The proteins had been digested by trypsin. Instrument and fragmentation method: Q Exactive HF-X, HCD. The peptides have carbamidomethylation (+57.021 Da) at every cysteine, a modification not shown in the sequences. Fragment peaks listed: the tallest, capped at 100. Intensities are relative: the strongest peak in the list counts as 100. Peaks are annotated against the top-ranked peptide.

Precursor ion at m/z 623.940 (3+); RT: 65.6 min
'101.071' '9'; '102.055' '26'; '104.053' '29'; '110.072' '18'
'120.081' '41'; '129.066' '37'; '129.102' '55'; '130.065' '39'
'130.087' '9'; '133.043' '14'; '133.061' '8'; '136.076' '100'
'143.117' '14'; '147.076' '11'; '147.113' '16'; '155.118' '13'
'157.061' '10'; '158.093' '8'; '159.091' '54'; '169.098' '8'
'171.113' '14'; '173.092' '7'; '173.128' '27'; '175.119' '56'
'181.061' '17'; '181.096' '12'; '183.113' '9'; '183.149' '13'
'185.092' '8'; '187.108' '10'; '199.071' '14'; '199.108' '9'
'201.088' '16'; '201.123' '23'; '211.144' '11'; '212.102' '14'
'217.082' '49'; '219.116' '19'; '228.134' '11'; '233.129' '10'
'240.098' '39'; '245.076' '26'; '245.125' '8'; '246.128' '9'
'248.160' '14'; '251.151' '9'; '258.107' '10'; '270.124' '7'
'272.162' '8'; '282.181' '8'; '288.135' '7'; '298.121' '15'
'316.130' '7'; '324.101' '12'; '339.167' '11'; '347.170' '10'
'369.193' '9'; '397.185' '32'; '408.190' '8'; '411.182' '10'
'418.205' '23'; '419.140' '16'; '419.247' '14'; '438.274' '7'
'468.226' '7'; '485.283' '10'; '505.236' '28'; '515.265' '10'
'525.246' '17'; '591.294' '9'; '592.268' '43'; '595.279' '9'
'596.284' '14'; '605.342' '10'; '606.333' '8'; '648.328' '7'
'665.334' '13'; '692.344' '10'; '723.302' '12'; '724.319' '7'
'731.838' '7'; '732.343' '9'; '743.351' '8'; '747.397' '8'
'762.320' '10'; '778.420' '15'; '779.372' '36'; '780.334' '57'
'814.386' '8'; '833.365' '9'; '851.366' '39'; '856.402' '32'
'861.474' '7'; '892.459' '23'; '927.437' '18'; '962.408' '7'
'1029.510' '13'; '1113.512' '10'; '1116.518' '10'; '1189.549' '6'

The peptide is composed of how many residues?
15 residues long.

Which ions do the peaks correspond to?
102.06,imm. E
104.05,imm. M
110.07,imm. H
133.04,imm. C(cam)
136.08,imm. Y
158.09,y1-NH3
175.12,y1
217.08,a2
245.08,b2
411.18,LCH internal
419.25,y3
515.27,y9^2+
591.29,y5
595.28,y10^2+
692.34,y6
731.84,y12^2+
732.34,y12^2+ iso1
779.37,y7
892.46,y8
1029.51,y9
1189.55,y10

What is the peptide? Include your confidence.
DEYCLCHLSTGDMLR
Est. probability: 90%
Alternatives: -

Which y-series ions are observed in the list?
y1, y3, y5, y6, y7, y8, y9, y10 and y12.

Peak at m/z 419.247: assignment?
The peak at m/z 419.247 belongs to y3, i.e. the last 3 residues (MLR), charge 1+.

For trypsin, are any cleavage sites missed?
Missed sites: 0.